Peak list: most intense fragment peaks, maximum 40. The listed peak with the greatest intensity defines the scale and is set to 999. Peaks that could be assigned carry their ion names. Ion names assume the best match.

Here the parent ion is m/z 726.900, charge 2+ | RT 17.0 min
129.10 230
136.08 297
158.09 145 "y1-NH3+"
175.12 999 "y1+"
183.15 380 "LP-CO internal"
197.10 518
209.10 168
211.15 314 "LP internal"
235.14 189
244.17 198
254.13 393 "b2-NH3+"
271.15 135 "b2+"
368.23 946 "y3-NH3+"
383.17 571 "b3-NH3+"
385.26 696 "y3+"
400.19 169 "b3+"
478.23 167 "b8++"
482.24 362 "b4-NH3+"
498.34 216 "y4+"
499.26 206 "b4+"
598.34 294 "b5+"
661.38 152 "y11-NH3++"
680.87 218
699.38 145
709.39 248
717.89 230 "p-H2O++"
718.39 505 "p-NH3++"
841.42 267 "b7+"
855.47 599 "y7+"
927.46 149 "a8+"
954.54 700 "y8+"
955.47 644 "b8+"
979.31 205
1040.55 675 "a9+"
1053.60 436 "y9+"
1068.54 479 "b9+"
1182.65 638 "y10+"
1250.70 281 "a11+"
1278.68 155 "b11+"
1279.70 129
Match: [Carbamidomethyl]-GREVVENNLPLR
Match probability: 0.75
Alternative assignments: none of these - 0.25

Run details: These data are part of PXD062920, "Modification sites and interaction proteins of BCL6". Species: Homo sapiens. The study maps post-translational modification sites of the transcriptional repressor BCL6 and identifies its interacting proteins. BCL6 immunocomplexes were separated by gel, and the BCL6 band was excised and analysed by mass spectrometry. The protein sample was treated with trypsin for digestion. Peptides were fragmented with HCD and the spectra were recorded on Orbitrap Fusion Lumos.